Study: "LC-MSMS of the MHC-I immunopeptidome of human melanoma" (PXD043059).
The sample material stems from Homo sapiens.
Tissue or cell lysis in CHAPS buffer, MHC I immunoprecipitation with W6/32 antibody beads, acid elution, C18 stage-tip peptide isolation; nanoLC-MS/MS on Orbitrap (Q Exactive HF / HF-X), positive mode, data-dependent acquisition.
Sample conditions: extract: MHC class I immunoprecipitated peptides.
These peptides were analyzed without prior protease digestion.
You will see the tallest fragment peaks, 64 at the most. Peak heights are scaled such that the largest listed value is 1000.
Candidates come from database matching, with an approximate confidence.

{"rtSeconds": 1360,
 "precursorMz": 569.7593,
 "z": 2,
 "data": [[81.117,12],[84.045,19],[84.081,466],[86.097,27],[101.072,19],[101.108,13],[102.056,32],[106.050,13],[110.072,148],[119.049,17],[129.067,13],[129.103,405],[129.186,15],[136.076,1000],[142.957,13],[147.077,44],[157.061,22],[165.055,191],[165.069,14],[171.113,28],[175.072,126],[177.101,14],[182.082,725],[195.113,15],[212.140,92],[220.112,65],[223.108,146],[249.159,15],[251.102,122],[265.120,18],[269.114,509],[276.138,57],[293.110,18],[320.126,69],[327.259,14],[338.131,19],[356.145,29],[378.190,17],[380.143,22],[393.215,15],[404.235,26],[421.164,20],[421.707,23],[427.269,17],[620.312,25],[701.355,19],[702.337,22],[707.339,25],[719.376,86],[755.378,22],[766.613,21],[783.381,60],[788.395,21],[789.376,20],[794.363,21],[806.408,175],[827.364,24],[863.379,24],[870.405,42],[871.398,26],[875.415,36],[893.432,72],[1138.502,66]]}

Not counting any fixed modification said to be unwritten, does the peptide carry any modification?
Yes, it has oxidation on M2.

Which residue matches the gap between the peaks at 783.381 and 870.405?
The gap is 87.024, which matches serine (S), residue mass 87.032.

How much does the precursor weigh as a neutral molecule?
By the relation M = (m/z − 1.00728) × 2, M is 1137.504 Da.

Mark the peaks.
- y1 +Y, 182.082
- y2 +S, 269.114
- y3 +S, 356.145
- y7, 863.379
- b2 +KM[Oxidation], 276.138
- b3 +K, 404.235
- b5 +SE, 620.312
- b6 +Y, 783.381
- b7 +S, 870.405
- y2-H2O, 251.102
- y3-H2O, 338.131
- b2-CH4SO, 212.140
- b4-CH4SO, 427.269
- b6-CH4SO, 719.376
- b7-CH4SO, 806.408
- a1, 101.108
- a6, 755.378
- int. SS-CO, 147.077
- int. SS-H2O, 157.061
- int. SS, 175.072
- int. SEY, 380.143
- Imm-E-H2O, 84.045
- Imm-K-NH3, 84.081
- Imm-E, 102.056
- Imm-Y, 136.076

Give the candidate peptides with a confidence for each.
KM[Oxidation]KSEYSSY (99%)

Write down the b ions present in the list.
b2, b3, b5, b6 and b7.

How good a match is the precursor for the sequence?
By calculation the m/z is 569.7579, which means an error of +2.5 ppm.